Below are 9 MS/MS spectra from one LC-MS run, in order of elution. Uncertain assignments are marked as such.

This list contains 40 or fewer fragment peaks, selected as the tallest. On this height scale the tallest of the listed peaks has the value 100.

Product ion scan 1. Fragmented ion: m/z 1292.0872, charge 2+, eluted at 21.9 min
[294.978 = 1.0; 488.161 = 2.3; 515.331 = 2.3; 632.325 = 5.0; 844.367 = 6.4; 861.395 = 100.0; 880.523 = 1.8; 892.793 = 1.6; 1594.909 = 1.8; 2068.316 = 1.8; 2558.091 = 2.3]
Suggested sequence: no confident match

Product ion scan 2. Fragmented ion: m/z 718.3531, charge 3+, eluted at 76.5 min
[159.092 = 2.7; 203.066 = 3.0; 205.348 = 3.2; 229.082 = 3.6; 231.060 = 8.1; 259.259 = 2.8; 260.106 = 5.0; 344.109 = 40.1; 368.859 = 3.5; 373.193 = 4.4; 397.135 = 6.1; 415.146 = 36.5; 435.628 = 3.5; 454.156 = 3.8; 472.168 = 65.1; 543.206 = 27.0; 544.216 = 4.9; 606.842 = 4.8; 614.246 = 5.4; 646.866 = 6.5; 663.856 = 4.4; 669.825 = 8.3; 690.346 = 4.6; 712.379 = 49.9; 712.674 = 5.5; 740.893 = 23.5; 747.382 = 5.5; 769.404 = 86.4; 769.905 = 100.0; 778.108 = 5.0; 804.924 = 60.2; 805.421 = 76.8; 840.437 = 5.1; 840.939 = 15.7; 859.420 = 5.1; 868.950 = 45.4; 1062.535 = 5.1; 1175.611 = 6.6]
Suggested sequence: DTQAGAQDPVNKRSSSYATR as its M+1 isotope
Est. probability: 0.55
Alternative assignments: TTWMKADEVEKSSSGMPIR 0.10; other 0.35
The evidence is split between these peptides.
Annotated peaks for the leading candidate: y14²⁺ 13C (805.421), y14²⁺ (804.924), y16²⁺ (868.950), y13²⁺ (740.893), y15²⁺ 13C (840.939), y15²⁺ (840.437)

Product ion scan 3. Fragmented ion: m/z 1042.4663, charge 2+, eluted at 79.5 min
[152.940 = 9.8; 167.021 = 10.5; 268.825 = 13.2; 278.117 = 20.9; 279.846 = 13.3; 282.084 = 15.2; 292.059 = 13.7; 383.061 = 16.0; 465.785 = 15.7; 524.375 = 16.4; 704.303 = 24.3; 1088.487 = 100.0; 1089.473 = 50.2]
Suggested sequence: FTYQNAAAQPETGPGGSQC(+57.02)V as its M+1 isotope
Est. probability: 0.60
Alternative assignments: other 0.40
Annotated peaks: y11 (1088.487), y7 (704.303), y2 (278.117)

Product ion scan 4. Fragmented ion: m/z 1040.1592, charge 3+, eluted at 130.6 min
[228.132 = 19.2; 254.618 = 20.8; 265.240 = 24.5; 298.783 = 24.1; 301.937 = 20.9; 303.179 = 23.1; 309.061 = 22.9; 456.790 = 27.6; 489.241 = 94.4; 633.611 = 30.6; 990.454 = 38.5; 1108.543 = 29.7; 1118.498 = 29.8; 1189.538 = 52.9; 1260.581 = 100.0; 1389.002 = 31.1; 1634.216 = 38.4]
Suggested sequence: NFSVSHLLDLEEAGDMVAAQADESVGEAGR as its M+1 isotope
Est. probability: 0.60
Alternative assignments: other 0.40
Annotated peaks: y13 (1260.581), y5 (489.241), y12 (1189.538), y10 (990.454), y11 (1118.498), y3 (303.179)

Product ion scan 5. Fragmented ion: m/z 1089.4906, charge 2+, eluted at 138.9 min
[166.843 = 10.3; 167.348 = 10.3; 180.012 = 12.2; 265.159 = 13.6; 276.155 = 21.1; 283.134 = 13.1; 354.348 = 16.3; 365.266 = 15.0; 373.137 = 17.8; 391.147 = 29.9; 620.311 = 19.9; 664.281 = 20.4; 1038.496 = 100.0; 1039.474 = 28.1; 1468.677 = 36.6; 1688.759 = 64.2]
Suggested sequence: SSSEVGYDAMLGDFVNMVEK
Est. probability: 0.90
Alternative assignments: none found
Precursor error: +0.4 ppm
Share of listed intensity explained: 67%
Annotated peaks: y9 (1038.496), y15 (1688.759), y13 (1468.677), b4 (391.147), y2 (276.155), y5 (620.311), b4-H2O (373.137)

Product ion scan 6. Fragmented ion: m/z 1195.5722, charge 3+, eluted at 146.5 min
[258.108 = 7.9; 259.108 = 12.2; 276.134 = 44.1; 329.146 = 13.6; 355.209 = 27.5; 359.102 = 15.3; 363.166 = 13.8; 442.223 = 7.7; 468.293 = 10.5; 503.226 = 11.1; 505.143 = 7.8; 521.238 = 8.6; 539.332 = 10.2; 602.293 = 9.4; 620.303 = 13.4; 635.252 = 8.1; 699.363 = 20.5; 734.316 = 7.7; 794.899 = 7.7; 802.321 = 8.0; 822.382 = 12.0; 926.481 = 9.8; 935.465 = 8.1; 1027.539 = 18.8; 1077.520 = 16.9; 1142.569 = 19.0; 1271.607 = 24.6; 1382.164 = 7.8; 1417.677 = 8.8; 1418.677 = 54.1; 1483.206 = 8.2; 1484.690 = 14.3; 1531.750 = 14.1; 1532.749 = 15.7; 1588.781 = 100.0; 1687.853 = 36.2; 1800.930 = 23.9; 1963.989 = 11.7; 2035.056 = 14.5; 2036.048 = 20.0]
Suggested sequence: FQSSAVM(+15.99)ALQEAC(+57.02)E(-18.01)AYLVGLFEDTNLC(+57.02)AIHAK
Est. probability: 0.45
Alternative assignments: FQSSAVM(+15.99)ALQE(-18.01)AC(+57.02)EAYLVGLFEDTNLC(+57.02)AIHAK 0.40; other 0.15
Same sequence; the site is what is uncertain.
Annotated peaks for the leading candidate: y14 (1588.781), y12 (1418.677), b2 (276.134), y15 (1687.853), y3 (355.209), y11 (1271.607), y16 (1800.930), y6 (699.363), y18 13C (2036.048), y10 (1142.569), y9 (1027.539), y27²⁺ (1532.749), y18 (2035.056), y13 (1531.750), b3 (363.166), QEA internal (329.146), b6 (620.303), b2-NH3 (259.108), y17 (1963.989), b5-H2O (503.226), y4 (468.293), y5 (539.332), y8 (926.481), b6-H2O (602.293), b5 (521.238), y26²⁺ (1483.206), QE internal (258.108), y14²⁺ (794.899)

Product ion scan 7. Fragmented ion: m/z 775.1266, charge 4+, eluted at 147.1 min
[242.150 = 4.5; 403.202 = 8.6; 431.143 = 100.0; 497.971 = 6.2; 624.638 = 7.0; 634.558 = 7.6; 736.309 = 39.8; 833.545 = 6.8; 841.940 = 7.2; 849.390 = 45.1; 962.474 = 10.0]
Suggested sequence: TLYDAELSQLQQDVTDTNVILSMDNNR as its M+1 isotope
Est. probability: 0.55
Alternative assignments: other 0.45
Annotated peaks: y7 (849.390), y6 (736.309), y8 (962.474), y3 (403.202), QL internal (242.150)

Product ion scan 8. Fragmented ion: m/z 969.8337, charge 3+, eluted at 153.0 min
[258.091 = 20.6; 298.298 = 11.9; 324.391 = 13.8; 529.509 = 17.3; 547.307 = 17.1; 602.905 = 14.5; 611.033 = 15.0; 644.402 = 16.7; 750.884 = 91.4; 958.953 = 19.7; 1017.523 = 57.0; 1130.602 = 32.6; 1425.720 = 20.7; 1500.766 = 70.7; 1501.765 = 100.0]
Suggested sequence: GLYGINEDVFLSVPC(+57.02)ILGQN(+0.98)GISDVVK
Est. probability: 0.55
Alternative assignments: other 0.45
Annotated peaks: y14 13C (1501.765), y14²⁺ (750.884), y14 (1500.766), y10 (1017.523), y11 (1130.602), y26²⁺ (1425.720), PC(+57.02) internal (258.091), y5 (547.307)

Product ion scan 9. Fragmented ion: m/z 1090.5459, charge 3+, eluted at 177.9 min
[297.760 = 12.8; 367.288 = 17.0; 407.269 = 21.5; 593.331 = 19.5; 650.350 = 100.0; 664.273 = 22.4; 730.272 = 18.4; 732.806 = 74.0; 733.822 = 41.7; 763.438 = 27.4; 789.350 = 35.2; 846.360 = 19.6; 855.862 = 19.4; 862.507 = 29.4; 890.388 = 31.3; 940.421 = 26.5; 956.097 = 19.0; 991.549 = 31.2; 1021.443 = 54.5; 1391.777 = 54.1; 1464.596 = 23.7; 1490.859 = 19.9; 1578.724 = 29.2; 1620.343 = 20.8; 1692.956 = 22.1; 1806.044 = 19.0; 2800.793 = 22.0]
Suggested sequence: M(+15.99)FQST(-18.01)AGSGGVQEDALMAVSTLVEVLGGEFLK
Est. probability: 0.10
Alternative assignments: M(+15.99)FQS(-18.01)TAGSGGVQEDALMAVSTLVEVLGGEFLK 0.10; M(+15.99)FQSTAGS(-18.01)GGVQEDALMAVSTLVEVLGGEFLK 0.10; other 0.70
Same sequence; the site is what is uncertain.
Annotated peaks for the leading candidate: y6 (650.350), b11 (1021.443), y13 (1391.777), y9 (991.549), y8 (862.507), y7 (763.438), b15 (1464.596), b6 (664.273), y16 (1692.956), y3 (407.269), y14 (1490.859), y5 (593.331), y17 (1806.044)

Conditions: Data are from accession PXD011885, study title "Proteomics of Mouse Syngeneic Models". Derived from Mus musculus. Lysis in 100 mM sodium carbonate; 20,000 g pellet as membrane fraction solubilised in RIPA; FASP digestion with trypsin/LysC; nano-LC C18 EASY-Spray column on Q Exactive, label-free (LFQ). Proteolysis was carried out with trypsin. Instrument used: Q Exactive. Fragmentation used: HCD.